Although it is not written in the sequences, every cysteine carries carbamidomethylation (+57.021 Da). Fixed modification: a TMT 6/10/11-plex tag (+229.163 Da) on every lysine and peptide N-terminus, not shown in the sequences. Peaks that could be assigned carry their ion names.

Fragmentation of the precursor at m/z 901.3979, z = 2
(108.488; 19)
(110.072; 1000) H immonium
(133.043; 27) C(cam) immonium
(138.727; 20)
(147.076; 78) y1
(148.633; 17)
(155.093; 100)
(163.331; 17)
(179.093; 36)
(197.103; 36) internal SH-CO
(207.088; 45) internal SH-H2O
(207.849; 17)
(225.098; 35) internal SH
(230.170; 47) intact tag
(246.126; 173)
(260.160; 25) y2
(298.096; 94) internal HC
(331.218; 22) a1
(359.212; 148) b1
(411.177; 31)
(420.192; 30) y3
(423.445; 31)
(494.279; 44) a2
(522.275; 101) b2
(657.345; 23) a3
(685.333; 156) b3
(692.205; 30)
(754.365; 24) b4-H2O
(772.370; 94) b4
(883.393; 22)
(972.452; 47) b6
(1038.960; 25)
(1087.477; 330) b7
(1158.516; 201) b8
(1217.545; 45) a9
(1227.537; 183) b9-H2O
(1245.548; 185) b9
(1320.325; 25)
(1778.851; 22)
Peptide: EYYSEADASHCIQ
Confidence: 99%
PTMs: only the fixed ones
Molecular formula: C74[13C]4H113N18[15N]O28S
Error: -0.8 ppm
Intensity explained: 84%
Cleavages seen: 11 of 12
Precursor neutral mass: 1800.781 Da
Termini: one end was not made by the enzyme
Residues whose order the peaks leave open: E5-A6

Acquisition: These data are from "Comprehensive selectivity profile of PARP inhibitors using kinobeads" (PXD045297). organism=Homo sapiens. Sample conditions: material: lysate mix of HEK293, K-562, HepG2 cells and placenta; method: kinobeads pull-down, TMT labelled. The sample was digested using trypsin.